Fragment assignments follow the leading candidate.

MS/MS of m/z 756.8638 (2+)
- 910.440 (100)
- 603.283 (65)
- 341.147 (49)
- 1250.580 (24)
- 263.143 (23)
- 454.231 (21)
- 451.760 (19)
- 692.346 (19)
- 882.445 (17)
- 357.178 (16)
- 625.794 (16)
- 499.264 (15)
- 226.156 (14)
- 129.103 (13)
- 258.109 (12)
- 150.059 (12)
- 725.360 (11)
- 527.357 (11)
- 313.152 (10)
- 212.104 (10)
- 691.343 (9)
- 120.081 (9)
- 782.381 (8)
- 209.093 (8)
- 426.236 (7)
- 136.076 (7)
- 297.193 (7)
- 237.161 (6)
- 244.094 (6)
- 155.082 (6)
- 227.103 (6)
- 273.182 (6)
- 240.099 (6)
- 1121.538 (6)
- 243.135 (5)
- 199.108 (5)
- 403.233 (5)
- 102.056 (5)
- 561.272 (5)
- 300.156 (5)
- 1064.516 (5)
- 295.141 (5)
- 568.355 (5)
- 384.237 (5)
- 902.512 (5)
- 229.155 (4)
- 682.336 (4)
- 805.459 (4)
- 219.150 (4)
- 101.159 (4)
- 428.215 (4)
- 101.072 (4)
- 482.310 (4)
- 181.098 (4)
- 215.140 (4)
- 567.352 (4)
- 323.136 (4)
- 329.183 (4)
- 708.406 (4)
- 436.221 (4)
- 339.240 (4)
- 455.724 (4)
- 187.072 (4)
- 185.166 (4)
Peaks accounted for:
immonium Q	101.07
immonium E	102.06
y1	150.06
int(PG)	155.08
int(EG)	187.07
int(PE-CO)	199.11
int(PE-H2O)	209.09
int(PGG)	212.10
int(EL-CO)	215.14
int(PE)	227.10
int(EL)	243.14
int(GGE)	244.09
y2	263.14
int(GEL)	300.16
int(PGGE)	341.15
int(GGEL)	357.18
b3	384.24
int(PGGEL)	454.23
b8^2	455.72
b4	499.26
b11^2	561.27
y6	603.28
b12^2	625.79
b13^2	682.34
b6	725.36
b7	782.38
a8	882.45
b8	910.44
b10	1064.52
b11	1121.54
b12	1250.58
Candidate sequences:
1. LNRDPEGQPGGELM: 99%
Modifications: none; Chemical formula: C62H101N19O23S; Calculated mass: 1511.7038 Da; Precursor mass error: +6.1 ppm; Share of listed intensity explained: 67%; Backbone bonds with an ion: 9 of 13; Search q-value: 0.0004; Neutral mass: 1511.713 Da; Stretches of unproven order: L1-R3, P5-E6, P9-G10

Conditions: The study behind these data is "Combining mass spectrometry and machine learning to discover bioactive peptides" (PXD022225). Biological source: Mus musculus. The sample: material: brain; strain: C57BL/KS; genotype: Lepr db/+; health: lean control; time: age 15 weeks. No protease step here; the peptides were measured undigested. The technique used to fragment the peptides was HCD.